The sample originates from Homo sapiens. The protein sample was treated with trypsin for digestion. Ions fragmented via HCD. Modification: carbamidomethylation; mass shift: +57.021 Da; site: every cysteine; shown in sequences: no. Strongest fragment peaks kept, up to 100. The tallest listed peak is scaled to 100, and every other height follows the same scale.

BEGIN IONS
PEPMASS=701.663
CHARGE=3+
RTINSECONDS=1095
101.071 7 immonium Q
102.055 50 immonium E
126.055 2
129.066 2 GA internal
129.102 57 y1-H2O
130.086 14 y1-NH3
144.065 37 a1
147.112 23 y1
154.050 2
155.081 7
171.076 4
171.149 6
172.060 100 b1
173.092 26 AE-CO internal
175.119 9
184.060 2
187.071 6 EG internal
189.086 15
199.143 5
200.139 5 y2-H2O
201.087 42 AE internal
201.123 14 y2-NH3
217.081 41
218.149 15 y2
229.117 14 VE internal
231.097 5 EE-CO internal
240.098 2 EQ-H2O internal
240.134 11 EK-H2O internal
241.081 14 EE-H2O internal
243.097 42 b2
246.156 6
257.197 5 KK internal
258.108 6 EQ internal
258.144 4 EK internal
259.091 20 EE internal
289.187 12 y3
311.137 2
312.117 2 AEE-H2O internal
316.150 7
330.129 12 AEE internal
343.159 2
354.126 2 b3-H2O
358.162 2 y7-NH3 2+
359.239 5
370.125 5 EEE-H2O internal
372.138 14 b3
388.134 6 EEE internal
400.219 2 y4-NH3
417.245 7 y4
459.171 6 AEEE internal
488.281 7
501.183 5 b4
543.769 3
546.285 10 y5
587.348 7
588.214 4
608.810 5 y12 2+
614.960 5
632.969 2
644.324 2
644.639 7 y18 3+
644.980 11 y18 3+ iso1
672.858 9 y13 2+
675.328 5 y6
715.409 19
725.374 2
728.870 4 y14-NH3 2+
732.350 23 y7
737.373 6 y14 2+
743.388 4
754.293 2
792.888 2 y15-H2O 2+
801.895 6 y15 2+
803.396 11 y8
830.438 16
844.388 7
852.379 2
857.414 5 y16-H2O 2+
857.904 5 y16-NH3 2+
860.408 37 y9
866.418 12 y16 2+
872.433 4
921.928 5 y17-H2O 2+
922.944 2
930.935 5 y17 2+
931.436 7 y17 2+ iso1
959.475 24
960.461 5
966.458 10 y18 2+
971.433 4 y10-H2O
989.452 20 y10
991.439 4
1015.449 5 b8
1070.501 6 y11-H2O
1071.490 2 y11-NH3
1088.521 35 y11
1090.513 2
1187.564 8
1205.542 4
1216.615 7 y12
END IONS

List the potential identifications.
(+42.01)-EAEEEEKKVEGAGEEQAAK 99%